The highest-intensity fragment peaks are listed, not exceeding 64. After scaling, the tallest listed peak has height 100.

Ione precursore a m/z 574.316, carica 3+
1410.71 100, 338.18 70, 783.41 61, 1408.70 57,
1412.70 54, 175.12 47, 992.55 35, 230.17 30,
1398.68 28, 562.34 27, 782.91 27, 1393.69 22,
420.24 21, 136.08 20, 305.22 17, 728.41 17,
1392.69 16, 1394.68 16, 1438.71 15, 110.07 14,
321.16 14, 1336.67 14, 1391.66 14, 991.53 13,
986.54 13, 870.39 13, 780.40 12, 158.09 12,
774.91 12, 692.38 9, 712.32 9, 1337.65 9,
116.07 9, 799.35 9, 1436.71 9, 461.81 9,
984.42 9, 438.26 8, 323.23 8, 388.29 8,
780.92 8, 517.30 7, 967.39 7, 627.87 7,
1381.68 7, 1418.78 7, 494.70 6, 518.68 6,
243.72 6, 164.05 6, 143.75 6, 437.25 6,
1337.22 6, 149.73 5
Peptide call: [TMTpro]-K[TMTpro]NASNMEYR (very high)
Chemical formula: C61[13C]14H123N17[15N]4O22S | Share of listed intensity explained: 28% | From protein: Neuroplastin (Nptn, P97300) | Location: 195-203 | Protein's organism: Mus musculus | Observed mass: 1719.926 Da | Residues the ladder does not order: none
Peak labels:
y1 175.12
y2 338.18
y5 712.32
y6 799.35
y7 870.39
y8 984.42
b3^2 461.81
b5^2 562.34
b6^2 627.87
b7^2 692.38
y1-17 158.09
y2-17 321.16
y8-17 967.39
Y immonium 136.08
cleaved tag 305.22

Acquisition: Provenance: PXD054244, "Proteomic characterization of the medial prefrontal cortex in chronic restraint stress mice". The biological source of the sample is Mus musculus. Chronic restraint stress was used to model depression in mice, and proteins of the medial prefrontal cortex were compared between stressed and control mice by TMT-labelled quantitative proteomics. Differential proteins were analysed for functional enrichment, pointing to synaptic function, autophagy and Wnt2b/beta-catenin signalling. Recorded for this sample: material: medial prefrontal cortex. Digestion was done with trypsin. The spectra were recorded on Orbitrap Fusion Lumos.